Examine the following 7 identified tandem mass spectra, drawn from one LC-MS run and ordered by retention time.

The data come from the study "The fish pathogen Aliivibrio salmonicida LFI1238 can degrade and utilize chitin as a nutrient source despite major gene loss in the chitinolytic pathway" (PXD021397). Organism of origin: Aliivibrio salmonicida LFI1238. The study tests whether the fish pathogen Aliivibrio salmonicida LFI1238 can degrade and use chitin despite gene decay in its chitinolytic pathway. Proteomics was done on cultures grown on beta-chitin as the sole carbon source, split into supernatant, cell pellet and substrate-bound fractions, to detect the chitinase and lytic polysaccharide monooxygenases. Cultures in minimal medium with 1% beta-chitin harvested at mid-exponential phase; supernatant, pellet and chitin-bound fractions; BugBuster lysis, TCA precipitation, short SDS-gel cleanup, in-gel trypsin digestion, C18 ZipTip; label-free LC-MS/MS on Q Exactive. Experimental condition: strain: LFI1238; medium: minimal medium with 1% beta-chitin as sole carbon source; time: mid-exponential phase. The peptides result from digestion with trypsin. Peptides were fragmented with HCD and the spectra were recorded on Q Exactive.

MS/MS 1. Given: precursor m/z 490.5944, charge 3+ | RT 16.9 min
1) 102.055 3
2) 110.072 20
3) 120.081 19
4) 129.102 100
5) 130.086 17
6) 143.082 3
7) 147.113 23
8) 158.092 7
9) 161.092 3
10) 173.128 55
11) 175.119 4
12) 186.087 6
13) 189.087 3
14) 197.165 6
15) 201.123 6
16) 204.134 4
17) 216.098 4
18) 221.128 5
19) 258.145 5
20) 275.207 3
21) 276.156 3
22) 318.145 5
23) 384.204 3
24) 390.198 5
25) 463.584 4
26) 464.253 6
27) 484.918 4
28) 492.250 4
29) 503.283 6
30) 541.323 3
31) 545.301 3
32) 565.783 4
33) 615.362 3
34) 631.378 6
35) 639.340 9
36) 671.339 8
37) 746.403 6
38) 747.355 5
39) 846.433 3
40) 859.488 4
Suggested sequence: KSTFM[+15.9949]LDKLNEK (confidence 99%)
Mass error: +1.2 ppm; Bond coverage: 9 of 11; Organism: Aliivibrio salmonicida
Fragment matches:
129.10,y1-H2O
147.11,y1
120.08,F immonium
130.09,y1-NH3
639.34,y11-CH4SO²⁺
671.34,y11²⁺
503.28,y4
631.38,y5
746.40,y6
464.25,b4
390.20,y3
258.15,y2-H2O
859.49,y7
484.92,parent-NH3³⁺
102.06,E immonium
276.16,y2

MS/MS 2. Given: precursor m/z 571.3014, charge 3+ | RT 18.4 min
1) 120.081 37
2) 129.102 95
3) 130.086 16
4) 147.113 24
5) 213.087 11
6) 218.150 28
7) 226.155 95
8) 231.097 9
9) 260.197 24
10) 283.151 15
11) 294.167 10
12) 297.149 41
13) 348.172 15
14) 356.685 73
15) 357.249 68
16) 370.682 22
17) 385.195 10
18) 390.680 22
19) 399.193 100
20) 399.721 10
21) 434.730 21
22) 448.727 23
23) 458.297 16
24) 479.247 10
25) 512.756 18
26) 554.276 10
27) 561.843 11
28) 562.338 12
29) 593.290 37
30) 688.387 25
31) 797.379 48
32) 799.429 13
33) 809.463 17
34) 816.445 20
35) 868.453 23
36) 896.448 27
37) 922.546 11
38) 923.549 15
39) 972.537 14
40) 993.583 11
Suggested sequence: HRGQNFGVQTETPKI (confidence 99%)
Mass error: +1.3 ppm; Bond coverage: 10 of 14; Organism: Aliivibrio salmonicida
Fragment matches:
399.19,b7²⁺
226.16,int(PK)
357.25,y3
797.38,b7
297.15,b5²⁺
120.08,F immonium
593.29,b5
896.45,b8
688.39,y6
260.20,y2
448.73,b8²⁺
868.45,a8
390.68,b7-NH3²⁺
370.68,b6²⁺
816.45,y7
512.76,b9²⁺
458.30,y4
972.54,y9
213.09,int(TE-H2O)
294.17,b2
554.28,b10-H2O²⁺
479.25,b4
399.72,y7-H2O²⁺
231.10,int(TE)

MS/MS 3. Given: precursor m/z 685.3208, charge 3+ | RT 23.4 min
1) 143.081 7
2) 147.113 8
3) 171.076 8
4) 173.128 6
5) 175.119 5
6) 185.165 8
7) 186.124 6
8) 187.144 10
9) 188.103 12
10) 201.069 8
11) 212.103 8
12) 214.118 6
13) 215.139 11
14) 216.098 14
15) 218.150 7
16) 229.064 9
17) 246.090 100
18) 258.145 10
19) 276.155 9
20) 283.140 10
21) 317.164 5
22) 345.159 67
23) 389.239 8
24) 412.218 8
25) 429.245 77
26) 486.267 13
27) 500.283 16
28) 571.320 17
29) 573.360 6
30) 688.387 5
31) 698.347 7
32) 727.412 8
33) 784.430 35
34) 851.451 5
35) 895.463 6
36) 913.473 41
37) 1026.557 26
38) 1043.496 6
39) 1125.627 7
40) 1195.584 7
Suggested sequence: NTTGGQHYGSAEYDALIEK (confidence 90%)
Mass error: +0.8 ppm; Bond coverage: 8 of 18; Organism: Aliivibrio salmonicida
Fragment matches:
216.10,b2
188.10,a2
258.15,y2-H2O
276.16,y2
147.11,y1
389.24,y3
1195.58,y11
573.36,y5
851.45,y7
688.39,y6

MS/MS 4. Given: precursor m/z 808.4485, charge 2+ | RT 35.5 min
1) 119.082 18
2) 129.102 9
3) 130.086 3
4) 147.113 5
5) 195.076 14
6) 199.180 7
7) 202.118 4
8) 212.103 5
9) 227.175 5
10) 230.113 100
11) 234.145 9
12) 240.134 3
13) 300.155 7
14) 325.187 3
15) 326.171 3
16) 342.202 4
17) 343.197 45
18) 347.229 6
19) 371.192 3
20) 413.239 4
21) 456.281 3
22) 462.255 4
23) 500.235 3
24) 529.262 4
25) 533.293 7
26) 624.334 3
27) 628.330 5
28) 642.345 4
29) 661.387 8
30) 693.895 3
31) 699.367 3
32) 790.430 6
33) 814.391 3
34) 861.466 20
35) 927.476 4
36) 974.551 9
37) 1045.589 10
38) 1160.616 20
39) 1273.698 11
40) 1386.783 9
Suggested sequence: TQLIDAIAEKADLSK (confidence 99%)
Mass error: -0.3 ppm; Bond coverage: 13 of 14; Organism: Aliivibrio salmonicida
Fragment matches:
230.11,b2
343.20,b3
1160.62,y11
861.47,y8
1273.70,y12
1045.59,y10
129.10,y1-H2O
234.15,y2
974.55,y9
1386.78,y13
661.39,y6
199.18,int(LI-CO)
533.29,y5
300.16,int(IDA)
347.23,y3
790.43,y7
147.11,y1
227.18,int(LI)
212.10,b2-H2O
413.24,int(LIDA)
642.35,b6
342.20,int(LID)
462.26,y4
202.12,a2
693.90,y13²⁺
371.19,int(DAIA)
326.17,b3-NH3
456.28,b4
624.33,b6-H2O
130.09,y1-NH3
325.19,b3-H2O

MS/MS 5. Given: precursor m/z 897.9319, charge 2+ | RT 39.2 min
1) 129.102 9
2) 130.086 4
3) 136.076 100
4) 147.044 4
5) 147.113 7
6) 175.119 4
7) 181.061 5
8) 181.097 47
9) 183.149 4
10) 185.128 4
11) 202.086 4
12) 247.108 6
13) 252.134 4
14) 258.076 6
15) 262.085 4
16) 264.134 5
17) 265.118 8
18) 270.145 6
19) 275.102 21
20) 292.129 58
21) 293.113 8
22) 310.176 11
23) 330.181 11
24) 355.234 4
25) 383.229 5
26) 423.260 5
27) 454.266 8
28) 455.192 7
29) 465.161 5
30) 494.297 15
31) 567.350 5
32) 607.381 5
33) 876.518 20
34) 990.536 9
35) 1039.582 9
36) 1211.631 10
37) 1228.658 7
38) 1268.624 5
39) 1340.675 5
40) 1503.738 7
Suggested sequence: YQYEGDYPTAIALYK (confidence 99%)
Mass error: -1.1 ppm; Bond coverage: 10 of 14; Organism: Aliivibrio salmonicida
Fragment matches:
136.08,Y immonium
292.13,b2
275.10,b2-NH3
876.52,y8
494.30,y4
310.18,y2
1211.63,y11
129.10,y1-H2O
1039.58,y9
293.11,int(YE)
454.27,int(PTAIA)
265.12,int(YE-CO)
147.11,y1
1503.74,y13
455.19,b3
270.15,int(PTA)
264.13,a2
423.26,y3
383.23,int(PTAI)
465.16,int(YEGD)
1340.68,y12
607.38,y5
567.35,int(PTAIAL)
252.13,int(PTA-H2O)
185.13,int(AI)
130.09,y1-NH3

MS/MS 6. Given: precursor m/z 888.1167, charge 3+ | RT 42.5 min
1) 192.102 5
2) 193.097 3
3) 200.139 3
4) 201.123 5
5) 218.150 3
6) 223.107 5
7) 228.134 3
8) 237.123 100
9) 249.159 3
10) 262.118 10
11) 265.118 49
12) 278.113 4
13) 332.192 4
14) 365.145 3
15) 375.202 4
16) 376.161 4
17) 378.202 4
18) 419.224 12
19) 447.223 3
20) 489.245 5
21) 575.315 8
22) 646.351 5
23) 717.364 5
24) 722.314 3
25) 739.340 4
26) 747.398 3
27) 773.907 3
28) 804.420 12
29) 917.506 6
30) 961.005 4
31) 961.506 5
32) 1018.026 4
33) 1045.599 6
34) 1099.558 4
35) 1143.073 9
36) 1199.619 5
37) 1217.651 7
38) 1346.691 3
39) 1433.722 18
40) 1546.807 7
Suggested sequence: TYISYNFNLISEGDKLGTAGVSNAK (confidence 99%)
Mass error: -0.1 ppm; Bond coverage: 18 of 24; Organism: Aliivibrio salmonicida
Fragment matches:
237.12,a2
265.12,b2
1433.72,y15
804.42,y9
419.22,y4
262.12,int(NF)
1143.07,y22²⁺
575.32,y6
1546.81,y16
1217.65,y13
917.51,y10
1045.60,y11
1199.62,y23²⁺
961.51,y19²⁺ iso1
646.35,y7
201.12,y2-NH3
717.36,y15²⁺
489.25,int(NFNL)
376.16,int(NFN)
1018.03,y20²⁺
378.20,b3
278.11,int(YN)
961.01,y19²⁺
332.19,y3
375.20,int(FNL)
1099.56,y21²⁺
365.15,int(SYN)
218.15,y2
447.22,b4-H2O
1346.69,y14
773.91,y16²⁺
228.13,int(NL)
747.40,y8
200.14,y2-H2O

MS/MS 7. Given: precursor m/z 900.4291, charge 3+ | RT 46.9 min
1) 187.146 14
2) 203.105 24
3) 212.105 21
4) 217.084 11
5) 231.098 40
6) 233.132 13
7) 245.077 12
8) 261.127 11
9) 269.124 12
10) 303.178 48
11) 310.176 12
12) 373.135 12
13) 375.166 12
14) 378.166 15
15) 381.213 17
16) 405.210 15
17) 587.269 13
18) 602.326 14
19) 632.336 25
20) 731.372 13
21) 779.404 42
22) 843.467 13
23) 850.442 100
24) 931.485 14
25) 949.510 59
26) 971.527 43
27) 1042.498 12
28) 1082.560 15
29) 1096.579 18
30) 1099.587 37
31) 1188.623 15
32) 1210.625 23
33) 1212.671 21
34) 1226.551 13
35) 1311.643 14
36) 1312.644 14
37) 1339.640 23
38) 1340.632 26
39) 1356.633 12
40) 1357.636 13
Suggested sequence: ATNPNYEAQGLNSENFVAFNLTER (confidence 90%)
Mass error: +1.2 ppm; Bond coverage: 7 of 23; Organism: Aliivibrio salmonicida
Fragment matches:
850.44,y7
949.51,y8
779.40,y6
231.10,int(TE)
632.34,y5
203.11,int(TE-CO)
1210.63,y10
212.11,int(NP)
1096.58,y9
405.21,y3
269.12,b3-H2O
375.17,int(PNY)
217.08,int(SE)
Likely co-fragmented peptide: LTDEQIQGALQALDQR (2+, m/z 899.97): y2 303.18, b5 587.27, y5 602.33, y7 843.47, y9 971.53, y10 1099.59, y11 1212.67